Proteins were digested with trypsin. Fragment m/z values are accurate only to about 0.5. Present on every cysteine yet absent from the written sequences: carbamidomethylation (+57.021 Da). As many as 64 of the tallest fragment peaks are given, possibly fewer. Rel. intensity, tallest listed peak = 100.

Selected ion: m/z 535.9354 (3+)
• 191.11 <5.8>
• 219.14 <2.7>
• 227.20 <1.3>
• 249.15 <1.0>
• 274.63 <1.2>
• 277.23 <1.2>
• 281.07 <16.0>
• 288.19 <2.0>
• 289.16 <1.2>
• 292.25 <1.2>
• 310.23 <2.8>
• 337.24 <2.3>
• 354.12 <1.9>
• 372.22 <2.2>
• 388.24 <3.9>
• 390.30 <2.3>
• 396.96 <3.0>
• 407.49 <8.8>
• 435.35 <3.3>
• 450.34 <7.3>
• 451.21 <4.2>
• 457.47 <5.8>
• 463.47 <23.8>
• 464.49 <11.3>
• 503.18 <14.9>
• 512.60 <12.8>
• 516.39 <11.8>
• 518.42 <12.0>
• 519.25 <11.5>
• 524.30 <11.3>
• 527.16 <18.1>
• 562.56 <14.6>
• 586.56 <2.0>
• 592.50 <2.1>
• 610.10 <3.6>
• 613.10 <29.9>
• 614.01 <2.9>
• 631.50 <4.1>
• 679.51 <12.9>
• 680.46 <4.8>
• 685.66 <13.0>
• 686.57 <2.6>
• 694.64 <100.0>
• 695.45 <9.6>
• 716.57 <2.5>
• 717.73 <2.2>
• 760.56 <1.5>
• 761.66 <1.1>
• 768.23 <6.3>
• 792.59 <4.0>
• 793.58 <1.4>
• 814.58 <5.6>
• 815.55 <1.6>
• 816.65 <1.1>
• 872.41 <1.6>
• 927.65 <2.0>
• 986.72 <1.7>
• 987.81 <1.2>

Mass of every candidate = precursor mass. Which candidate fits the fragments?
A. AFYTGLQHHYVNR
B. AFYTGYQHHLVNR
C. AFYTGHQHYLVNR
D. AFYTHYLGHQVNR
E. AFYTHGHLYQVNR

Answer: E
b and y ions matched in the spectrum: 9 for A, 9 for B, 9 for C, 12 for D and 19 for E.

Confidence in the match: very high, 99%
Fragment ions: a(2) at 191.11, b(2) at 219.14, y(6)++ at 396.96, y(11)+++ at 463.47, y(12)+++ at 512.60, y(4) at 516.39, y(9)++ at 562.56, b(10)++ at 610.10, y(10)++ at 613.10, y(5) at 679.51, y(5) isotope at 680.46, y(11)-H2O++ at 685.66, y(11)++ at 694.64, b(12)++ at 716.57, y(12)++ at 768.23, y(6) at 792.59, y(6) isotope at 793.58, b(7) at 814.58, b(7) isotope at 815.55